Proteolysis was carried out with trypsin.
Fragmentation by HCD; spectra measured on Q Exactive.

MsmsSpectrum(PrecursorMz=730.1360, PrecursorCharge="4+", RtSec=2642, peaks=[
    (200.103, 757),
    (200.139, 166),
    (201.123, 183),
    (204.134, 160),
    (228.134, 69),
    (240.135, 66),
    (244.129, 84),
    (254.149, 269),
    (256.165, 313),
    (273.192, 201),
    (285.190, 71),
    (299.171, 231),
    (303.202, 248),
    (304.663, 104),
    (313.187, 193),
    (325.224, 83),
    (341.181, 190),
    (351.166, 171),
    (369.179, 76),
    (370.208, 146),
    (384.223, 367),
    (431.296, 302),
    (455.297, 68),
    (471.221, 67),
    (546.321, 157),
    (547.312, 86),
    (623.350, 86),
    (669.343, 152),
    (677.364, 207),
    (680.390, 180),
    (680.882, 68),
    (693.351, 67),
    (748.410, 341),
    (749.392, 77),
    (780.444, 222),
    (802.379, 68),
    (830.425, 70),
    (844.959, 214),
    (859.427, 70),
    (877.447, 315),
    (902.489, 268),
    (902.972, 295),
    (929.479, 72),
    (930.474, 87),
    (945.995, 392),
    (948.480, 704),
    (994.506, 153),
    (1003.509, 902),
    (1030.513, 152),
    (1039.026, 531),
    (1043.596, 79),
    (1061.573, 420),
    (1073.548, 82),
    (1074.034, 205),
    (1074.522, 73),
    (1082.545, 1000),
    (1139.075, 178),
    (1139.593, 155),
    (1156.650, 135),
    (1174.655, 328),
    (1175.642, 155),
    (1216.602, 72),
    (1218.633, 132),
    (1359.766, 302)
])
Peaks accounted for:
200.103 → int(AQ)
200.139 → int(QV-28)
201.123 → int(IS)
204.134 → y2
228.134 → int(QV)
244.129 → int(DK)
256.165 → b3
285.190 → y3-18
299.171 → int(AQV)
303.202 → y3
313.187 → int(IAQ)
384.223 → b4
431.296 → y4
546.321 → y5
623.350 → b7-18
669.343 → y19^3
677.364 → y6
680.390 → y13^2
748.410 → y7
780.444 → y15^2
844.959 → y16^2
859.427 → y8-18
877.447 → y8
902.489 → y17^2
930.474 → y9-18
945.995 → y18^2
948.480 → y9
994.506 → y19-18^2
1003.509 → y19^2
1030.513 → y20-17^2
1039.026 → y20^2
1061.573 → y10
1073.548 → y21-18^2
1074.034 → y21-17^2
1082.545 → y21^2
1139.075 → y22^2
1156.650 → y11-18
1174.655 → y11
1359.766 → y13
Shortlist:
1) AIAQVGTISAN(deam)SDETVGKLIAEAMDKVGK (98%)
Elemental formula: C124H213N33O45S; Precursor error: +1.2 ppm; Matched intensity: 79%; Backbone bonds with an ion: 21 of 28; Neutral mass: 2916.515 Da; Residues whose order the peaks leave open: A1-A3, V5-T7, T15-V16, G17-K18, G28-K29